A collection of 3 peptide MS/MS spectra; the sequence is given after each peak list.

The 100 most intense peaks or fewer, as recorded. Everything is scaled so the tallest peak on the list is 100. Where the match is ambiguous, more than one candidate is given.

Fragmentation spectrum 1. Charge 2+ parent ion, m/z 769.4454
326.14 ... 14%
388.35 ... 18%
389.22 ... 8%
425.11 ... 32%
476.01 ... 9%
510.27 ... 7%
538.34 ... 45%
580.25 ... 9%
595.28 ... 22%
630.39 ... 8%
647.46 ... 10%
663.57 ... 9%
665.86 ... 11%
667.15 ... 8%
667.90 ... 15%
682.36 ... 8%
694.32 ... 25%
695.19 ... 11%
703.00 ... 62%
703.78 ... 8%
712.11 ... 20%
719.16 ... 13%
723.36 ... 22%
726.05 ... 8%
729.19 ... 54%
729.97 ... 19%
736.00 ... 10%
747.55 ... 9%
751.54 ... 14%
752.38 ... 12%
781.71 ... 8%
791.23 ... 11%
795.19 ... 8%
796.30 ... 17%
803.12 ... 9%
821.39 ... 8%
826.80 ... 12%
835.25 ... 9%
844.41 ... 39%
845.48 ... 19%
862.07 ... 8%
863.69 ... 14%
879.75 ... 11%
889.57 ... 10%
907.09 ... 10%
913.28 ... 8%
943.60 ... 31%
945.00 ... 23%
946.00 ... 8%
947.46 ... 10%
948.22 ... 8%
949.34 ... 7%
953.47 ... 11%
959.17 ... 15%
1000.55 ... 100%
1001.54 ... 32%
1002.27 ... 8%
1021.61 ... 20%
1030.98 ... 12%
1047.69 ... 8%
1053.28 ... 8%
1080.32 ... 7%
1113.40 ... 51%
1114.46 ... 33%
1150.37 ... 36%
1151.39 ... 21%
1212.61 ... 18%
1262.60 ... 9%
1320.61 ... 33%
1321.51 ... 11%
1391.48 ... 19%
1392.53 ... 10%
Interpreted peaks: 388.35: y4; 630.39: y6 +LE; 729.19: y7 +V; 844.41: y8 +D; 943.60: y9 +V; 1000.55: y10 +G; 1113.40: y11 +L; 1212.61: y12 +V; 663.57: y13++ +I; 712.11: y14++ +P; 326.14: b3 +DPI; 425.11: b4 +V; 538.34: b5 +L; 595.28: b6 +G; 694.32: b7 +V; 1021.61: b10 +DVL; 1150.37: b11 +E; 1320.61: b13 +GI; 703.00: y14-H2O++; 791.23: b8-H2O; 510.27: a5; 695.19: b7 iso1; 845.48: y8 iso1; 1001.54: y10 iso1; 1114.46: y11 iso1; 1151.39: b11 iso1; 1321.51: b13 iso1
Best candidate: DPIVLGVDVLEGIAK
Probability correct: 0.99
Competing matches: none

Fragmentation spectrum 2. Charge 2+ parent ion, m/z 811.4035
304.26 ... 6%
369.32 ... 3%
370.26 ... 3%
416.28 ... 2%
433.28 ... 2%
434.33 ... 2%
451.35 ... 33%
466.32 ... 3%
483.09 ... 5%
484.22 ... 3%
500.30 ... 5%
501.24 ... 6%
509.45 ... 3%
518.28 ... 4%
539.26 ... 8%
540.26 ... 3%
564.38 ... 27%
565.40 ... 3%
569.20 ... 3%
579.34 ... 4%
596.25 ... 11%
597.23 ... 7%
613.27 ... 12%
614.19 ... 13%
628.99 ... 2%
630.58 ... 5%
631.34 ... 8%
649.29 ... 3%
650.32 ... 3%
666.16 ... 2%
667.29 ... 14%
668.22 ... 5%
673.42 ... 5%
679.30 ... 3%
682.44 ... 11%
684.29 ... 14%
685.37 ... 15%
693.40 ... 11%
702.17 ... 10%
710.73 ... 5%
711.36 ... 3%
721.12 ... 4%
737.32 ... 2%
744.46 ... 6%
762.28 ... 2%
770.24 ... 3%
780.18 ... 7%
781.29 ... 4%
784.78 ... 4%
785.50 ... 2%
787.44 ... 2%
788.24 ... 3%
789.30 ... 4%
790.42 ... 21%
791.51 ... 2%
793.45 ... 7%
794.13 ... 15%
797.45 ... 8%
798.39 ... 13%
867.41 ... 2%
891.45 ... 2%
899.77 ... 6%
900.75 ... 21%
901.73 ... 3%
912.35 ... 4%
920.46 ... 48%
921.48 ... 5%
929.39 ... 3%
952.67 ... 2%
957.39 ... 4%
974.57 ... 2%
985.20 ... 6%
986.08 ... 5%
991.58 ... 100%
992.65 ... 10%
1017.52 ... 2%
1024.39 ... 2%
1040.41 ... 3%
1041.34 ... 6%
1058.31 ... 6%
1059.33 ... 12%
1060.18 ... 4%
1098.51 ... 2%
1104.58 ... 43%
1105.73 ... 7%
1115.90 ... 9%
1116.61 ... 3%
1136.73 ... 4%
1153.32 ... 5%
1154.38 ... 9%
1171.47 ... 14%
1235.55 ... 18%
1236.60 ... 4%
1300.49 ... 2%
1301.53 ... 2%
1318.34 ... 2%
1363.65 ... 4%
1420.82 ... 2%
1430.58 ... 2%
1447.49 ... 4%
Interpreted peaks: 304.26: y2 +ER; 451.35: y3 +F; 564.38: y4 +I; 693.40: y5 +E; 920.46: y7 +IN; 991.58: y8 +A; 1104.58: y9 +L; 1235.55: y10 +M; 1363.65: y11 +Q; 682.44: y11++; 1420.82: y12 +G; 518.28: b5; 631.34: b6 +L; 702.17: b7 +A; 929.39: b9 +IN; 1171.47: b11 +EI; 433.28: y3-H2O; 789.30: y6-H2O; 790.42: y6-NH3; 974.57: y8-NH3; 500.30: b5-H2O; 501.24: b5-NH3; 613.27: b6-H2O; 614.19: b6-NH3; 684.29: b7-H2O; 685.37: b7-NH3; 797.45: b8-H2O; 798.39: b8-NH3; 912.35: b9-NH3; 1040.41: b10-H2O; 1154.38: b11-NH3; 1430.58: b13-NH3; 565.40: y4 iso1; 791.51: y6-NH3 iso1; 921.48: y7 iso1; 992.65: y8 iso1; 1105.73: y9 iso1; 1236.60: y10 iso1
Best candidate: SNGQMLAINEIFER
Probability correct: 0.99
Competing matches: none

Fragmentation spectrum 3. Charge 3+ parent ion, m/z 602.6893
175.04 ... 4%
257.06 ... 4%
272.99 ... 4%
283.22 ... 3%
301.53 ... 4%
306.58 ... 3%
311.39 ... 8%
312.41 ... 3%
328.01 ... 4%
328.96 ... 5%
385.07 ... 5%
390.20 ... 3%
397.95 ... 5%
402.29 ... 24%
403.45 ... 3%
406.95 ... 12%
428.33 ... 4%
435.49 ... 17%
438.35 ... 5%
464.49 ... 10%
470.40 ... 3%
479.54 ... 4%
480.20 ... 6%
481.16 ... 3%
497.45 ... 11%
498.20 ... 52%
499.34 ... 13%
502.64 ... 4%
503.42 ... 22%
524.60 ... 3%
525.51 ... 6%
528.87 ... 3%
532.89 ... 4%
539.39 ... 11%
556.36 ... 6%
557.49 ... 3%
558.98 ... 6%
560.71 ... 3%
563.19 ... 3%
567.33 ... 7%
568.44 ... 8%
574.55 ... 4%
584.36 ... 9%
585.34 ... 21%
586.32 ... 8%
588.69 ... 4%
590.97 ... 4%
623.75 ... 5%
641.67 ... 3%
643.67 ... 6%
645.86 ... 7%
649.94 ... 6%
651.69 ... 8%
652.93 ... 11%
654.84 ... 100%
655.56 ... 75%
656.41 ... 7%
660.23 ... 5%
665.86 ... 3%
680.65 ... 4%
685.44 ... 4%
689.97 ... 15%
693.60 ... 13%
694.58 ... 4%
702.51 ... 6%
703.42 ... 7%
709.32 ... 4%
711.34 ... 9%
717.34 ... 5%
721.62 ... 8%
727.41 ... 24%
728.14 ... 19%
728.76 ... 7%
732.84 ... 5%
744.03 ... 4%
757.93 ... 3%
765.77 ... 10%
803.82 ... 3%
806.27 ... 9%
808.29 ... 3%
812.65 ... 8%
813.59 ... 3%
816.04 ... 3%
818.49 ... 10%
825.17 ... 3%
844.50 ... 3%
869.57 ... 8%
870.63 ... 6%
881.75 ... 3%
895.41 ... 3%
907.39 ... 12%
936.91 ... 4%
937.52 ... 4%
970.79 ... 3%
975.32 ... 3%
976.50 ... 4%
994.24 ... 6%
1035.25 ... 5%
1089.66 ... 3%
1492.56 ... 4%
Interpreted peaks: 175.04: y1 +R; 402.29: y4 +GAV; 503.42: y5 +T; 812.65: y8 +PLV; 406.95: y8++; 869.57: y9 +G; 435.49: y9++; 654.84: y14++; 711.34: y15++ +I; 818.49: y17++ +TL; 937.52: b10; 584.36: y6-H2O; 585.34: y6-NH3; 498.20: b11++ or b5; 403.45: y4 iso1; 586.32: y6-NH3 iso1; 813.59: y8 iso1; 870.63: y9 iso1
Best candidate: AVTLIPGDGIGPLVTGAVR
Probability correct: 0.99
Competing matches: none

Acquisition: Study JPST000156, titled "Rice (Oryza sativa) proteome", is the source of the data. organism=Oryza sativa. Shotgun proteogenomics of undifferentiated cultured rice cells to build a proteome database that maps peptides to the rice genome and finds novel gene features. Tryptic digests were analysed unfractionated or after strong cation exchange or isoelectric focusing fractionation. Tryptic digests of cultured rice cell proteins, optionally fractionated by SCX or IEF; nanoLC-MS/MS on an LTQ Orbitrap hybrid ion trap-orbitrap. Proteins were cut into peptides with trypsin. Acquired on LTQ Orbitrap. Fragment masses are of low resolution, good to about 0.5 m/z.